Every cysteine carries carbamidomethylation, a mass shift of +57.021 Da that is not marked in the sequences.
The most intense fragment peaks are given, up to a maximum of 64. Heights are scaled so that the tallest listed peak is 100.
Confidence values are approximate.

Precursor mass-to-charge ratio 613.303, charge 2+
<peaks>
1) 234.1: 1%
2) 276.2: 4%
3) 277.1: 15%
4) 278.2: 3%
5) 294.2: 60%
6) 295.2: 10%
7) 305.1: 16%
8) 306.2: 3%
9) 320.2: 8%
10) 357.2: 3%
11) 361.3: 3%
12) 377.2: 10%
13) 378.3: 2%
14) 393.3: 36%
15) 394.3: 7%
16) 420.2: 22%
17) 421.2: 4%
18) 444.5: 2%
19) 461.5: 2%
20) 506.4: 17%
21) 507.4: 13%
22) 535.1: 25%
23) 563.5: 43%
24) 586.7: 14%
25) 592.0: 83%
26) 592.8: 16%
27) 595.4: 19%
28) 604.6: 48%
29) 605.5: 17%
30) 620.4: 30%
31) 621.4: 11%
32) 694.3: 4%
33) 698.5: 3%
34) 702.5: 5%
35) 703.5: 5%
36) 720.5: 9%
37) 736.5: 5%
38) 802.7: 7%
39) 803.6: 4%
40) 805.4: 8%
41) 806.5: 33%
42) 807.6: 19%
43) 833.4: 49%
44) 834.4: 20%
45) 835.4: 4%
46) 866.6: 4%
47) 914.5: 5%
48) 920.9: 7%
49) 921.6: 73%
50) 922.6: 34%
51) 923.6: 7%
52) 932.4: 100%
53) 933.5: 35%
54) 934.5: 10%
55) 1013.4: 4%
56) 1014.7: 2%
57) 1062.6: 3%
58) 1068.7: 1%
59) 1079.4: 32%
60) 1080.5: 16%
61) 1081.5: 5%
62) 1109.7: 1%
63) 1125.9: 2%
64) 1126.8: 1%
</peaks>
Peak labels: 294.2: y2 +FK; 393.3: y3 +V; 506.4: y4 +L; 620.4: y5 +N; 806.5: y6 +W; 921.6: y7 +D; 535.1: y8^2 +F; 563.5: y9^2 +G; 305.1: b3 +(+43.01)-GGF; 420.2: b4 +D; 833.4: b7 +WNL; 932.4: b8 +V; 1079.4: b9 +F; 276.2: y2-H2O; 914.5: b8-H2O; 1062.6: b9-NH3; 277.1: a3; 805.4: a7; 604.6: prec-H2O^2; 394.3: y3 iso1; 421.2: b4 iso1; 621.4: y5 iso1; 807.6: y6 iso1; 834.4: b7 iso1; 922.6: y7 iso1; 933.5: b8 iso1; 1080.5: b9 iso1
Sequence: (+43.01)-GGFDWNLVFK, 0.90
Modifications: carbamylation on the N-terminus
Molecular formula: C59H80N14O15
Matched intensity: 72%
Bonds covered: 9 of 9
Stretches of unproven order: none

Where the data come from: The study covers Homo sapiens and Mus musculus. Conditions of this sample: method: CID, ion trap MS/MS peak list (MaxQuant). The proteins underwent trypsin digestion. MS2 resolution: low (0.5 m/z tolerance).